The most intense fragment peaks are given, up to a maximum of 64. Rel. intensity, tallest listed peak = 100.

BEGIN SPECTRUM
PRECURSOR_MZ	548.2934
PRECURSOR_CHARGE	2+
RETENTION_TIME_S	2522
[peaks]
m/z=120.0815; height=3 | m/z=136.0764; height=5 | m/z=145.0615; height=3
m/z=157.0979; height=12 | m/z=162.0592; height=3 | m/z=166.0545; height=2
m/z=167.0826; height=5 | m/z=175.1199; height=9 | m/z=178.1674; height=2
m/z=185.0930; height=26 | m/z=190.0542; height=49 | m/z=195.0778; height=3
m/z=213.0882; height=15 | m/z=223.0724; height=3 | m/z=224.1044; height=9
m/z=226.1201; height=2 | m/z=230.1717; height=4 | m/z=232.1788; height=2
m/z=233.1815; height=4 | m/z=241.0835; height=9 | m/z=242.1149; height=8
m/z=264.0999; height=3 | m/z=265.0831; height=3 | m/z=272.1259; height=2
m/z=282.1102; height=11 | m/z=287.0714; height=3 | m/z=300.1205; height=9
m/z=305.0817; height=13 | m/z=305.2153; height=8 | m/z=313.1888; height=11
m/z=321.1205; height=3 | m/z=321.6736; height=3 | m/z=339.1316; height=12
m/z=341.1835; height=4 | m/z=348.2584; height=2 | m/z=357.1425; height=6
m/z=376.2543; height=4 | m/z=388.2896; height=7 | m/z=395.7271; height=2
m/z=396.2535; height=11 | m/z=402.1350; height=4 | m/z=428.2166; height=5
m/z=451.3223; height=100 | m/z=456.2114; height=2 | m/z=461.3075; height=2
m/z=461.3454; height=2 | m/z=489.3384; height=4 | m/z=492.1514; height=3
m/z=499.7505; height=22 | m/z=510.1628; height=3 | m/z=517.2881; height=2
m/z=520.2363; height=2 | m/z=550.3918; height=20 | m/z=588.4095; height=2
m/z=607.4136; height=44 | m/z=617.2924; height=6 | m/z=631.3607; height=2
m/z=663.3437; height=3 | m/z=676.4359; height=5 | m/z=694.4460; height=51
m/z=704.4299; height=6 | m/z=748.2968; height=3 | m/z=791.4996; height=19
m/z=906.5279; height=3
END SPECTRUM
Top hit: [+42.0106]-M[+15.9949]DPSGVK[+304.2071] (almost certain, 99%)
Mods: acetylation on the N-terminus, oxidation on M1 and a TMTpro tag on K7
Molecular formula: C40[13C]7H79N9[15N]2O16S
Error: +10.9 ppm
Bonds covered: 6 of 6
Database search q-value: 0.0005
From protein: Spectrin alpha chain, non-erythrocytic 1 (Sptan1, P16546)
Organism: Mus musculus
Observed mass: 1094.572 Da
Order not fixed by the main ion series: none
Matched peaks: y1 +K[+304.2071] 451.3223; y2 +V 550.3918; y3 +G 607.4136; y4 +S 694.4460; y5 +P 791.4996; y5(2+) 396.2535; y6 +D 906.5279; b1 +[+42.0106]-M[+15.9949] 190.0542; b2 +D 305.0817; b3 +P 402.1350; y4-18 676.4359; b2-64 241.0835; b2-18 287.0714; a1 162.0592; internal-SG 145.0615; internal-GV 157.0979; internal-PS-18 167.0826; internal-PS 185.0930; internal-DP 213.0882; internal-PSG-18 224.1044; internal-PSG 242.1149; internal-DPS-18 282.1102; internal-DPS 300.1205; internal-PSGV 341.1835; internal-DPSG 357.1425; cleaved tag 305.2153

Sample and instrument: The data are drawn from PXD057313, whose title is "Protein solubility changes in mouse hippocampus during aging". The sample material stems from Mus musculus. Sample conditions: run type: fraction series; material: hippocampus; fraction: 27. Protein digestion was performed with trypsin. Run on Orbitrap Exploris 480, fragmented with HCD.